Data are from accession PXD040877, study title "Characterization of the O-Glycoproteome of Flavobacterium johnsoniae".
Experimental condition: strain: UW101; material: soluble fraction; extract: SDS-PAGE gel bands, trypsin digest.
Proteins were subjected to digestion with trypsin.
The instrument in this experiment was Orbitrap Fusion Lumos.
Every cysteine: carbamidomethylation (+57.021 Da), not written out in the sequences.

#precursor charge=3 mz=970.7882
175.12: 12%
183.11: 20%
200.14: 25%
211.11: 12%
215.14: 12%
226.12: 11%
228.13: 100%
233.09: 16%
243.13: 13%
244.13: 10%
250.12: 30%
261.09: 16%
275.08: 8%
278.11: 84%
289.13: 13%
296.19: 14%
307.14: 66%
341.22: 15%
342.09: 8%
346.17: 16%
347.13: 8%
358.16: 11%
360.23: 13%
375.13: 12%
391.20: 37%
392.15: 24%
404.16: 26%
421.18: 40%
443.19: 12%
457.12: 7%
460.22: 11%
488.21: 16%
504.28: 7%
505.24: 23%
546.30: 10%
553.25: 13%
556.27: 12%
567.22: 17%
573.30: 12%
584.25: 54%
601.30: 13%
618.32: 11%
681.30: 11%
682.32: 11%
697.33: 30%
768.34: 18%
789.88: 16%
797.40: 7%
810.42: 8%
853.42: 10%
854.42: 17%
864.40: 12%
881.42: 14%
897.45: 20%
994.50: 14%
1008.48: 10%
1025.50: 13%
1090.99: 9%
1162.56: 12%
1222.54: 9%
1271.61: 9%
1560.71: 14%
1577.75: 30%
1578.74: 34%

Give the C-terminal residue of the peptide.
Lysine, i.e. K.

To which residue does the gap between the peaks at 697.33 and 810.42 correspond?
Gap of 113.09 observed, consistent with residue mass 113.08 for leucine or isoleucine (L/I).

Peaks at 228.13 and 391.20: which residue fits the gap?
It works out to 163.07, which fits tyrosine (Y) (residue mass 163.06).

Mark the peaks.
200.14 (a2), 211.11 (b2-NH3), 215.14 (internal LE-CO), 228.13 (b2), 243.13 (internal LE), 244.13 (internal DK), 250.12 (internal NY-CO), 275.08 (internal NC), 278.11 (internal NY), 289.13 (y2-H2O), 307.14 (y2), 341.22 (internal NLL), 358.16 (internal LED), 391.20 (b3), 392.15 (internal NYN), 404.16 (y3-NH3), 421.18 (y3), 488.21 (b4-NH3), 504.28 (internal YNLL), 505.24 (b4), 553.25 (internal PGNFH), 567.22 (y4-NH3), 584.25 (y4), 601.30 (b5-NH3), 618.32 (b5), 681.30 (internal PGNFHQ), 697.33 (y5), 810.42 (y6), 853.42 (y14++), 897.45 (y7), 1008.48 (y8-NH3), 1025.50 (y8), 1162.56 (y9), 1560.71 (y13-NH3), 1577.75 (y13), 1578.74 (y13 13C)

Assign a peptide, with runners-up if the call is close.
INYNLLEDDDKPGNFHQSIIYNCK (0.99)

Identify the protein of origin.
Uncharacterized protein (Fjoh_0261, A5FNB7), residues 93 to 116.